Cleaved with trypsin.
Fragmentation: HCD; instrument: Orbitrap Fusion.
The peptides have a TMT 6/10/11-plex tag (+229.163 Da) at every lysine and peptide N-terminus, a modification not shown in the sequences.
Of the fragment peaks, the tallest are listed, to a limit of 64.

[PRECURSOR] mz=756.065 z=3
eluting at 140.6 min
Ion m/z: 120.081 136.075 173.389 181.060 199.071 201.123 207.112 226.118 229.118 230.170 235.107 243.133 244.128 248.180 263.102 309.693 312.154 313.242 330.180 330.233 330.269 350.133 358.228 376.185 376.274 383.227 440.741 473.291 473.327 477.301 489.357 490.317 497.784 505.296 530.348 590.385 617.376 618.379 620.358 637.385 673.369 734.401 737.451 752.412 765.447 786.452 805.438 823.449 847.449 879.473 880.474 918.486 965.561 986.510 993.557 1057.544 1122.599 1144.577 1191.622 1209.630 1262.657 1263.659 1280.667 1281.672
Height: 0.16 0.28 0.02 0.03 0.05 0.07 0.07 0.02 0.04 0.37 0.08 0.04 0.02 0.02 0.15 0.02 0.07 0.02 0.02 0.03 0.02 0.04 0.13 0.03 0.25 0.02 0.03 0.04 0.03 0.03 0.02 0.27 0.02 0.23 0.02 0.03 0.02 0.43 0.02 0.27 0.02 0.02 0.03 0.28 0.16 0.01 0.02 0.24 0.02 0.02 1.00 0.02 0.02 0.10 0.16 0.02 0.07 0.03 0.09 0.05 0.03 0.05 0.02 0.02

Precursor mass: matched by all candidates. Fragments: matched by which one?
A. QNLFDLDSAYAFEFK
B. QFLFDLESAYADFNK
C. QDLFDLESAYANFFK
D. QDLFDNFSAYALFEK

Answer: B

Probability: 99%
Matched peaks: y1 +K at 376.274, y2 +N at 490.317, y3 +F at 637.385, y4 +D at 752.412, y5 +A at 823.449, y6 +Y at 986.510, y7 +A at 1057.544, y8 +S at 1144.577, b1 +Q at 358.228, b2 +F at 505.296, b3 +L at 618.379, b4 +F at 765.447, b5 +D at 880.474, b6 +L at 993.557, b7 +E at 1122.599, b8 +S at 1209.630, b9 +A at 1280.667, y2-NH3 at 473.291, y3-NH3 at 620.358, y4-H2O at 734.401, y5-H2O at 805.438, b8-H2O at 1191.622, b9-H2O at 1262.657, a1 at 330.233, a2 at 477.301, a3 at 590.385, a4 at 737.451, a6 at 965.561, int(DL-CO) at 201.123, int(AY-CO) at 207.112, int(DL) at 229.118, int(AY) at 235.107, int(LE) at 243.133, int(FD) at 263.102, int(YAD) at 350.133, int(LFD) at 376.185, F immonium at 120.081, Y immonium at 136.075, tag ion at 230.170, b9 isotope at 1281.672